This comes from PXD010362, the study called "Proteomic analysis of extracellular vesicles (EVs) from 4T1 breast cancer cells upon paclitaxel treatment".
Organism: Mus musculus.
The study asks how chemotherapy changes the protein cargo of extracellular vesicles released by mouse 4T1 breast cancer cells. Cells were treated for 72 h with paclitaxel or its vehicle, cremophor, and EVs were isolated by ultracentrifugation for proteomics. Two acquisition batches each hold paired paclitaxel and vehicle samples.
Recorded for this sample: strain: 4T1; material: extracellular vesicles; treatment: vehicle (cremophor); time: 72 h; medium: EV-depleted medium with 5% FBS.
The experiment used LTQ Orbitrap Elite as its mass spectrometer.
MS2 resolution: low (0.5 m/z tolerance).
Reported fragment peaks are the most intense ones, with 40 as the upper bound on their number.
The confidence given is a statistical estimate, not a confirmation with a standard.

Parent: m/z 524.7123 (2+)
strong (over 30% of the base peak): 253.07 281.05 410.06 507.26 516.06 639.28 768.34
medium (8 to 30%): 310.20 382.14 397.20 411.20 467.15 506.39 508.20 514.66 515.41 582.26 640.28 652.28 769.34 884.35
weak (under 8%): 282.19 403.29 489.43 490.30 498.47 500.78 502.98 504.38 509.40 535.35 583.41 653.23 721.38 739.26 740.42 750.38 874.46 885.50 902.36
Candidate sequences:
* [Ammonia-loss]-C[Carbamidomethyl]HEGGQSYK	almost certain
Mods: ammonia loss on the N-terminus and carbamidomethylation on C1 | Elemental formula: C43H61N13O16S | Monoisotopic mass: 1047.4080 Da | Bond coverage: 6 of 8 | Organism: Mus musculus | Observed mass: 1047.410 Da | Residues whose order the peaks leave open: C1-H2, G5-Q6
Ion assignments:
639.28	y6+
516.06	prec-H2O++
768.34	y7+
281.05	b2+
410.06	b3+
253.07	a2+
640.28	y6+ isotope
769.34	y7+ isotope
884.35	b8-H2O+
652.28	b6+
467.15	b4+
582.26	y5+
382.14	a3+
310.20	y2+
397.20	y3+
411.20	b3+ isotope
739.26	b7+
653.23	b6+ isotope
583.41	y5+ isotope
885.50	b8-H2O+ isotope
750.38	y7-H2O+
740.42	b7+ isotope
902.36	b8+